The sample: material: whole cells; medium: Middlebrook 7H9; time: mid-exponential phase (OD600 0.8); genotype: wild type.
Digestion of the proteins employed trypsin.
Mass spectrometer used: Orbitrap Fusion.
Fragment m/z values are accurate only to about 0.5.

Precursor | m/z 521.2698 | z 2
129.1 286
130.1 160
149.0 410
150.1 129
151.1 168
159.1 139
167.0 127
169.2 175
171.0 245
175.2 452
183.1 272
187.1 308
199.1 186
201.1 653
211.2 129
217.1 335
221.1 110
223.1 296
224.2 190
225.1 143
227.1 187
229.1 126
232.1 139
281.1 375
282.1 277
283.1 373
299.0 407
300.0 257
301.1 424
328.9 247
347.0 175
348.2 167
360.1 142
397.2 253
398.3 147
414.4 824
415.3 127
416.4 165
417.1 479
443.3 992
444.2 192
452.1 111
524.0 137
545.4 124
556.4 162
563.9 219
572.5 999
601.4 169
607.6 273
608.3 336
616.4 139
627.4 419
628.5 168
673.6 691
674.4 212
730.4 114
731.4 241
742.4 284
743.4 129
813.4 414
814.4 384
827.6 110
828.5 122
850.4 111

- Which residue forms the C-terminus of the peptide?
  Arginine, symbol R.

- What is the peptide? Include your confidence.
  EVADAIPNGR
Match confidence: 0.99

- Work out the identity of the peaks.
  443.3,y4
201.1,a2
175.2,y1
627.4,y6
813.4,y8
742.4,y7
397.2,b4-H2O
444.2,y4 iso1
628.5,y6 iso1
556.4,y5
232.1,y2
211.2,b2-H2O
743.4,y7 iso1
229.1,b2
850.4,b9-NH3